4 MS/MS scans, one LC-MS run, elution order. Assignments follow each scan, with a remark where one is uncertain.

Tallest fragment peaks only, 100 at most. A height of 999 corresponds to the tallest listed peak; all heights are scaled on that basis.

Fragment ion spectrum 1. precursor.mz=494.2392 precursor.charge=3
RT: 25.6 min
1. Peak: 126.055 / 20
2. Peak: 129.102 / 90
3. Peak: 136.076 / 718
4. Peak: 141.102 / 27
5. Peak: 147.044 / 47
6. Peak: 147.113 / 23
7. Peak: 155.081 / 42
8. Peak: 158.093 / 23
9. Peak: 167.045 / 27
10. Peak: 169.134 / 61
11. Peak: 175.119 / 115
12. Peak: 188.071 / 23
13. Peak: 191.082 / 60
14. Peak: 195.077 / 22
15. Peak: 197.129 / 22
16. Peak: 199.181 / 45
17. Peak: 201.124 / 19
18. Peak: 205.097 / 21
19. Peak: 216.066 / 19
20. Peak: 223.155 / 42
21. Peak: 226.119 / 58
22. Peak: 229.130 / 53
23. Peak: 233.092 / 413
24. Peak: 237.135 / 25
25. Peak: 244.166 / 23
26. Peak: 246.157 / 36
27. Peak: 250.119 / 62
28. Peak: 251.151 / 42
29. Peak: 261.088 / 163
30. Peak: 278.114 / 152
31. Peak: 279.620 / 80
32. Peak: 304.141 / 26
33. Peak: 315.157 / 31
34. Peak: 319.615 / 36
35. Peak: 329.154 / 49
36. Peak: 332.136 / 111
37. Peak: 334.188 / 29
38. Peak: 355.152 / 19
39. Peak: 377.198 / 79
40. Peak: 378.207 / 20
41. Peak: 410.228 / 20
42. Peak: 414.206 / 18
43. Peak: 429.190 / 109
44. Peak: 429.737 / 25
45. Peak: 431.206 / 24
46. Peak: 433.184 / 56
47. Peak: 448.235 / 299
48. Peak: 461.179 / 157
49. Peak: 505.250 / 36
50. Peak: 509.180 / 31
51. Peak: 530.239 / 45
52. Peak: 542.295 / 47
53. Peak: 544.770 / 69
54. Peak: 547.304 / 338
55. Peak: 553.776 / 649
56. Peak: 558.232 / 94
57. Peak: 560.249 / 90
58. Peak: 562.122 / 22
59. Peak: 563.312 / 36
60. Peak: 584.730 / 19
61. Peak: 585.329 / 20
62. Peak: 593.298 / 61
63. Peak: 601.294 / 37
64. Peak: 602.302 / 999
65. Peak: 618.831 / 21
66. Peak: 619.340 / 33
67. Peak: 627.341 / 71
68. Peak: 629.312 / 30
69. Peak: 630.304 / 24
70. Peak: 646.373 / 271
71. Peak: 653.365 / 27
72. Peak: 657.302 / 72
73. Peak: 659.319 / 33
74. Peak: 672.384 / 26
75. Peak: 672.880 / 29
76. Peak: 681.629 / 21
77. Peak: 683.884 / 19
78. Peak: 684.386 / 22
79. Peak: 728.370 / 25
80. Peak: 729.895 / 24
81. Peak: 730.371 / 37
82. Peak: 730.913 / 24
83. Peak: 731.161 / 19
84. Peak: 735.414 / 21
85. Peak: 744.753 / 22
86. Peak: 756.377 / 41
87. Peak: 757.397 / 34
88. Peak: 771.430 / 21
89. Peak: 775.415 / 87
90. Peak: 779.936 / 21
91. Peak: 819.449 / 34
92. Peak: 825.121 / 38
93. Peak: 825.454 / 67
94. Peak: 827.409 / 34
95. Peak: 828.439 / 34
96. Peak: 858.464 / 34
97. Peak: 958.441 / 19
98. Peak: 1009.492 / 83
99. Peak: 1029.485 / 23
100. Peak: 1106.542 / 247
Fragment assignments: imm Y 136.076, y1-NH3 158.093, y1 175.119, int PD(-18.01) 195.077, y2-NH3 229.130, y2 246.157, a2 250.119, b2-NH3 261.088, b2 278.114, int PD(-18.01)H 332.136, y3 377.198, int PPD(-18.01)H 429.190, y4-NH3 431.206, y4 448.235, int PD(-18.01)HE 461.179, y9^2 505.250, y10-H2O^2 544.770, y5 547.304, y10^2 553.776, int PPD(-18.01)HE 558.232, int PD(-18.01)HEV 560.249, y11-H2O^2 593.298, y11^2 602.302, y6 646.373, int PPD(-18.01)HEV 657.302, y12^2 659.319, y7 775.415, y9 1009.492, y10 1106.542
Best match: YNPPD(-18.01)HEVVAMAR
Confidence in the match: 85%
Share of listed intensity explained: 66% | Stretches of unproven order: D5-H6

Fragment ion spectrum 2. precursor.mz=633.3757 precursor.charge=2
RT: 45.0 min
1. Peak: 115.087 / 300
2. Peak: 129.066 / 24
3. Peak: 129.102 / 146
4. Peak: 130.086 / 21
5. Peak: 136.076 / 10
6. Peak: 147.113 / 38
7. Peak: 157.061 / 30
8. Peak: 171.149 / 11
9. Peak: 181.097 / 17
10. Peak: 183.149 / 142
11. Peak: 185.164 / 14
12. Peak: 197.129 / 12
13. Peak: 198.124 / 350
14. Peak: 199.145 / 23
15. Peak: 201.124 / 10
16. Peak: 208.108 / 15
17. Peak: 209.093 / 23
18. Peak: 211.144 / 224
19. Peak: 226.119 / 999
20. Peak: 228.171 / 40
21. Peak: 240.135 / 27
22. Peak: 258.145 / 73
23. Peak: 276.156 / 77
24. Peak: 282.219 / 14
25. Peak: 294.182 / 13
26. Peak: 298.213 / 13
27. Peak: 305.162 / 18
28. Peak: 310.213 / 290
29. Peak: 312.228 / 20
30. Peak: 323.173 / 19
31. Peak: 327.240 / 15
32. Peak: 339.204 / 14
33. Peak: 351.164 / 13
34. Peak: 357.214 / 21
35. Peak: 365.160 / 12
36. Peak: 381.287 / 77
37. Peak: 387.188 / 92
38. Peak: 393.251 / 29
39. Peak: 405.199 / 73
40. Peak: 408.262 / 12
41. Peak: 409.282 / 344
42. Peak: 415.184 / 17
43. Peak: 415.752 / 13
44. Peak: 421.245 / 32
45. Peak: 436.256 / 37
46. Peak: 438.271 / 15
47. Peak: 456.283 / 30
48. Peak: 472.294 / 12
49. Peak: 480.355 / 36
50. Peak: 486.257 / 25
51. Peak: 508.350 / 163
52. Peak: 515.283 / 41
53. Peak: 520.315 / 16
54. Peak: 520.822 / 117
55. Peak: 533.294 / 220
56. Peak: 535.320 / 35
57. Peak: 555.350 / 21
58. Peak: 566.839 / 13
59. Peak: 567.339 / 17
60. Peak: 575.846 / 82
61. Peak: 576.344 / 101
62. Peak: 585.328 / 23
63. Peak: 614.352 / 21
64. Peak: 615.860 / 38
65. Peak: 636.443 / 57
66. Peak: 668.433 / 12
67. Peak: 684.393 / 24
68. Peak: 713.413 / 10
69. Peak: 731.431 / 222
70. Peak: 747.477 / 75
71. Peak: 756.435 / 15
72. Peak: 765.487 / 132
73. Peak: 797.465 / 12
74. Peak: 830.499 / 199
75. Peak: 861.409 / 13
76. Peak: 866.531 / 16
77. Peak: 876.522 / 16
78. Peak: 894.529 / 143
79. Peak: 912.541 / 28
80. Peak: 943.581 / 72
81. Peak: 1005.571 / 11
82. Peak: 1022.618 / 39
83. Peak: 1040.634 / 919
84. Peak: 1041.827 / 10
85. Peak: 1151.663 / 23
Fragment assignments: y1-H2O 129.102, y1-NH3 130.086, y1 147.113, int VV-CO 171.149, int PL-CO 183.149, a2 198.124, int VV 199.145, b2-H2O 208.108, b2-NH3 209.093, int PL 211.144, b2 226.119, int VK 228.171, y2-H2O 258.145, y2 276.156, int VVV 298.213, b3-H2O 305.162, int PLV 310.213, int LVV 312.228, b3 323.173, int VVK 327.240, int QPL 339.204, y6-H2O^2 357.214, y3-H2O 387.188, y3 405.199, a4 408.262, int PLVV 409.282, y7^2 415.752, b4 436.256, int QPLV 438.271, int VVKE 456.283, y8^2 472.294, int VKEE 486.257, int PLVVV 508.350, y4-H2O 515.283, y9^2 520.822, y4 533.294, b5 535.320, y10-H2O^2 575.846, y10-NH3^2 576.344, y5-H2O 614.352, int PLVVVK 636.443, y6-H2O 713.413, y6 731.431, y7 830.499, y8 943.581, y9-H2O 1022.618, y9 1040.634, y10-NH3 1151.663
Best match: PQPLVVVKEEK
Confidence in the match: 99%
Share of listed intensity explained: 81% | Species: Homo sapiens | Peptide ends: one end was not made by the enzyme | Stretches of unproven order: P1-Q2

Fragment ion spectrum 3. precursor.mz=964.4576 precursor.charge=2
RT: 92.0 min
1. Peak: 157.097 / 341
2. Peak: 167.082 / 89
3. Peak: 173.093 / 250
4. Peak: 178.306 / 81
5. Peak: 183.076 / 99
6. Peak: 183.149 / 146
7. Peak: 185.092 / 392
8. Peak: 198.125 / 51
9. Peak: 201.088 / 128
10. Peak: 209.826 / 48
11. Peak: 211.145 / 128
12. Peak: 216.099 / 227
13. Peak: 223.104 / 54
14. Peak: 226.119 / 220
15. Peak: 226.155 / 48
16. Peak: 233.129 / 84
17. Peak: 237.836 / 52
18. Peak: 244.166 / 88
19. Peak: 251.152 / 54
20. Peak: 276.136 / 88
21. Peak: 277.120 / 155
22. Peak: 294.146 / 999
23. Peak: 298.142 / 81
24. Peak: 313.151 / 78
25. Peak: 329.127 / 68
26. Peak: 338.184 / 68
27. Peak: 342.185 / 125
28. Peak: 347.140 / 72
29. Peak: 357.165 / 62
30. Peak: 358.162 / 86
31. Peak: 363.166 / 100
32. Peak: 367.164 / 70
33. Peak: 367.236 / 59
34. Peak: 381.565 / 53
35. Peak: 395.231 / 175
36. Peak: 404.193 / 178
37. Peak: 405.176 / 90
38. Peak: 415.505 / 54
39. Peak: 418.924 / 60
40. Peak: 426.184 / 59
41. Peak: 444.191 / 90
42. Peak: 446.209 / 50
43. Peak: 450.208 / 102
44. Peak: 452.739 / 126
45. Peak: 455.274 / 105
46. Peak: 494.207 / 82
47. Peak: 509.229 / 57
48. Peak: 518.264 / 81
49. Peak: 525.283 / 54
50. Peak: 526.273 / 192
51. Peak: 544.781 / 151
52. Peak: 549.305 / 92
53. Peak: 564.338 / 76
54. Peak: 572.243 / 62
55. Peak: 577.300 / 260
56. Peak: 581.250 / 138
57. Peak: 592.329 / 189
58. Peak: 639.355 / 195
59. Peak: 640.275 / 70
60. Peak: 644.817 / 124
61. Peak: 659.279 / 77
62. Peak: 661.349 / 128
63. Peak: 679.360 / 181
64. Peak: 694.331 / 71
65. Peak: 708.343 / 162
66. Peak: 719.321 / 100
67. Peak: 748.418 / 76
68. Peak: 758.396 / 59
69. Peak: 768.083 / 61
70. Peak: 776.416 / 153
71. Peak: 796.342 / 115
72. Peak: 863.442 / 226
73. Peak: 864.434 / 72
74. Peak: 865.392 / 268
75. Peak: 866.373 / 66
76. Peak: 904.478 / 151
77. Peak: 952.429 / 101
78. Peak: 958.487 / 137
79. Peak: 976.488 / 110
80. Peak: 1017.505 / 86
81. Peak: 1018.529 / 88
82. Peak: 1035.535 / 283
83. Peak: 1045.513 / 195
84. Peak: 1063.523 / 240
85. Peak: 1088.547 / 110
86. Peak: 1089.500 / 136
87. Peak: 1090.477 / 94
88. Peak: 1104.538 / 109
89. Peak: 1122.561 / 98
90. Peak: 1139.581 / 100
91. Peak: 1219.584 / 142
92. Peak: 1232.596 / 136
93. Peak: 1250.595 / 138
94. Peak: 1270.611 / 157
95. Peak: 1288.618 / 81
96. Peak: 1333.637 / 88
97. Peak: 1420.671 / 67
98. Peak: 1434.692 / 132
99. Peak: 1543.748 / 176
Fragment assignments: a2 173.093, b2-H2O 183.076, b2 201.088, y2-H2O 276.136, y2-NH3 277.120, y2 294.146, b3 298.142, int SPQ 313.151, int QMS-H2O 329.127, int IHS 338.184, int PLM 342.185, int QMS 347.140, int SQF 363.166, b4-H2O 367.164, int PSPL 395.231, y3-H2O 404.193, y3-NH3 405.176, int SPQM 444.191, int HSPQ 450.208, int MSQF 494.207, y4 509.229, int PSPLM 526.273, b6-H2O 577.300, int PLMIH 592.329, int PSPLMI 639.355, y5 640.275, b12^2 644.817, int PLMIHS 679.360, b7-H2O 708.343, int PQMSQF 719.321, y7 865.392, y8 952.429, b9-H2O 958.487, b9 976.488, a10 1035.535, b10-H2O 1045.513, b10 1063.523, b12-H2O 1270.611, b12 1288.618, y13 1543.748
Best match: EAPSPLMIHSPQMSQFQ
Confidence in the match: 99%
Share of listed intensity explained: 51% | Species: Homo sapiens | Peptide ends: one end was not made by the enzyme | Stretches of unproven order: E1-A2, P5-H9, P11-Q12, S14-Q15, F16-Q17

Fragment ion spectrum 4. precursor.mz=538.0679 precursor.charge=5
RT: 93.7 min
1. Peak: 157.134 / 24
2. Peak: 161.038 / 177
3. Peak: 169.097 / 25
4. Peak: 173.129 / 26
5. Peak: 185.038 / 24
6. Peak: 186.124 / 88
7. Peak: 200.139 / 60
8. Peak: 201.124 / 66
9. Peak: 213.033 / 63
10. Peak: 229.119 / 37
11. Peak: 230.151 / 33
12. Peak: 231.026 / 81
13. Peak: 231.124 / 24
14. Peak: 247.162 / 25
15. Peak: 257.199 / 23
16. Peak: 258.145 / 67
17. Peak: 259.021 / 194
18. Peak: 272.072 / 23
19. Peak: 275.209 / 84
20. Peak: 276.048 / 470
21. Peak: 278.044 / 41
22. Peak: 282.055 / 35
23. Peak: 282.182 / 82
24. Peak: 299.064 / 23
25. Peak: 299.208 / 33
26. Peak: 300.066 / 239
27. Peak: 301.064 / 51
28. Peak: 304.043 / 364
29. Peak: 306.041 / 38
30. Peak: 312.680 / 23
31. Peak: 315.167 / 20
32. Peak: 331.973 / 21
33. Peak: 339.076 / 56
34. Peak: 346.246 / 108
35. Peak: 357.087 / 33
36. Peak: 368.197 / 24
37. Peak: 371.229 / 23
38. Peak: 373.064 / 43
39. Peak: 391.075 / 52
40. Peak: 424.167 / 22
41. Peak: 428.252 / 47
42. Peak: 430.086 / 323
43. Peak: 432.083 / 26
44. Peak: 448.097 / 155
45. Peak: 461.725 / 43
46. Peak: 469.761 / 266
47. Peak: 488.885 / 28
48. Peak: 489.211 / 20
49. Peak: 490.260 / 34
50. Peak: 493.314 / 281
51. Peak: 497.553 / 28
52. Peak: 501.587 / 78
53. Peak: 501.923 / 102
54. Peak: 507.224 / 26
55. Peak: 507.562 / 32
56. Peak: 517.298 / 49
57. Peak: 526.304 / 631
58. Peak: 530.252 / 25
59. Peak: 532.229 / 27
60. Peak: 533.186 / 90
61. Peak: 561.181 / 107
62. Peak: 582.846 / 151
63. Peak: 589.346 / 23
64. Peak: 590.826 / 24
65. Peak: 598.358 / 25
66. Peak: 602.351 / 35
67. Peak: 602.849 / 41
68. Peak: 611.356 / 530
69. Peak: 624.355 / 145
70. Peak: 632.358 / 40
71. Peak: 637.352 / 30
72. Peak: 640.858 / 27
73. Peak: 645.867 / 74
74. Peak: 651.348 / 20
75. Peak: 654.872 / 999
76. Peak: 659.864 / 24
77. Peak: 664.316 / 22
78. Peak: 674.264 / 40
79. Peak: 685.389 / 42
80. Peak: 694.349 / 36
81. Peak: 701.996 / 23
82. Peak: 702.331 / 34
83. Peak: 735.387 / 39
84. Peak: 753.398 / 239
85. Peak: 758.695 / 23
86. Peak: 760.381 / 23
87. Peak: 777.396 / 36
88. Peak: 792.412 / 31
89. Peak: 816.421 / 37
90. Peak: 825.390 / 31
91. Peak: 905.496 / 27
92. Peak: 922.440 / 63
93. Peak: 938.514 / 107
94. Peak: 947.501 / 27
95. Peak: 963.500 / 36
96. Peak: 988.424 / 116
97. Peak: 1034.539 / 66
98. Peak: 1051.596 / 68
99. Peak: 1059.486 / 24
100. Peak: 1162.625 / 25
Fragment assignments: a2 201.124, b2 229.119, y8^2 461.725, y9^2 530.252, y6 694.349, y17^3 701.996, y17^3 13C 702.331, y19^3 758.695, y7 825.390, y8 922.440, y9 1059.486
Best match: VEALGLHDYC(+57.02)DIIKHPMDMSTIK
Confidence in the match: 60%

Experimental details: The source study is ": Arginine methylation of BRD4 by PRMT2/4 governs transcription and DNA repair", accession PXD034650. The biological source of the sample is Homo sapiens. The study asks how PRMT2/4-mediated arginine methylation regulates BRD4 in transcription and DNA repair. Myc-BRD4 expressed in HEK293T cells was immunoprecipitated, gel-separated and digested to map arginine methylation sites by LC-MS/MS. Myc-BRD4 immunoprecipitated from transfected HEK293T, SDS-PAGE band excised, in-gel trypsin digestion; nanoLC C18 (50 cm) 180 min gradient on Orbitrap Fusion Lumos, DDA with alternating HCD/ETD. Peptides were produced with trypsin as the protease. Fragment spectra were generated by HCD and measured on Orbitrap Fusion Lumos.